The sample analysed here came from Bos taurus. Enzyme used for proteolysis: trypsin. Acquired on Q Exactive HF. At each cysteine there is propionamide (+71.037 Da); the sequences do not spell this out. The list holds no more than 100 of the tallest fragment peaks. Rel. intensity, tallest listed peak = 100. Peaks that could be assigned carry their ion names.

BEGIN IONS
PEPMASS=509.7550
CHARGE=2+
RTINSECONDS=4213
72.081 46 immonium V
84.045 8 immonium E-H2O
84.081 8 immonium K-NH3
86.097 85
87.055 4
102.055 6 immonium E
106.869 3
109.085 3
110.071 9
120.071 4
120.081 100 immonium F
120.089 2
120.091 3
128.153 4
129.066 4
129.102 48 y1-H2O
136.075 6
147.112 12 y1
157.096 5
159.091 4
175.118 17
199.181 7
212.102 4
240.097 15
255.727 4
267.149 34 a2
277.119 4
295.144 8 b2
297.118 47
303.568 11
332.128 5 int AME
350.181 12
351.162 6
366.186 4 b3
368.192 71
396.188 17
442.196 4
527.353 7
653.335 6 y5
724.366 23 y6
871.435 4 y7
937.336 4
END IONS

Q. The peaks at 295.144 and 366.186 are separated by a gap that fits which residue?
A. They sit 71.042 apart, and that matches alanine (A) (residue mass 71.037).

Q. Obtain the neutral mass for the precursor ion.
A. M = (m/z − 1.00728) × 2 = 1017.495 Da.

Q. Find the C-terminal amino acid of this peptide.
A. Lysine (K).

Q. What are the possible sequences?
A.
1. FFAMEFVK	0.95

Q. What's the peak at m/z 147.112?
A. The ion y1 gives the peak at m/z 147.112; it corresponds to the last residue (K), charge 1+.

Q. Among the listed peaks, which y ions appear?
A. y1, y5, y6 and y7.

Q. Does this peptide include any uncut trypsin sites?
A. Missed cleavages: none.

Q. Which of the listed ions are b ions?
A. b2 and b3.